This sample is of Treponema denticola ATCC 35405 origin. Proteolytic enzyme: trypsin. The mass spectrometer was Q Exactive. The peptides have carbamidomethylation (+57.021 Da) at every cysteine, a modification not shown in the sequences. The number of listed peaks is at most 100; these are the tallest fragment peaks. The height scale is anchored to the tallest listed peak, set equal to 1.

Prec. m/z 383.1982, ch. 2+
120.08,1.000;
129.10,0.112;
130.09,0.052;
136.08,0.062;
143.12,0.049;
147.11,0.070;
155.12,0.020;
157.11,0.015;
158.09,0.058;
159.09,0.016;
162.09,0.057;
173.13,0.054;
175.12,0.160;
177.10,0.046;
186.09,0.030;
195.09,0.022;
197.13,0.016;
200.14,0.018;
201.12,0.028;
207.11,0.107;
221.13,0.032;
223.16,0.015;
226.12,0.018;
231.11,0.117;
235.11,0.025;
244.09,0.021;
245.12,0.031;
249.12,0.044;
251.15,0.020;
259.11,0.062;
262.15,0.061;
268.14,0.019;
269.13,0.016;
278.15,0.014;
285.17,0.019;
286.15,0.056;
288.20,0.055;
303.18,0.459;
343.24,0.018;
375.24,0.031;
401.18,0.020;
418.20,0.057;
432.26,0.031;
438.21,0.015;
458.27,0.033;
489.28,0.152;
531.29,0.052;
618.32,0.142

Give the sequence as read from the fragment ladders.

The precursor is at m/z 383.1982, its charge is 2+, and its neutral mass is 764.382 Da.

For the y series, read from the C-terminus and start from water plus a proton (19.018):
y1 175.12: +156.10 = R
y2 262.15: +87.03 = S
y3 375.24: +113.09 = L/I
y4 432.26: +57.02 = G
y5 489.28: +57.02 = G
Subtracting the last y ion from MH+: 276.11 = a gap that may be E + F (this step gives no order)

That gives [gap 276.11]GGLSR; these steps do not settle the rest. Leu and Ile weigh the same, so both are written L.

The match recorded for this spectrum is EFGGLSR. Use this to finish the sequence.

Gap 276.11 -> EF (276.111)
Total: 764.382 Da calculated, 764.382 Da from the precursor.

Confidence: 98%
Ion assignments:
120.08: imm(F)
157.11: y1-H2O
158.09: y1-NH3
173.13: internal LS-CO
175.12: y1
201.12: internal LS
245.12: y2-NH3
249.12: a2
259.11: b2-H2O
262.15: y2
375.24: y3
432.26: y4
489.28: y5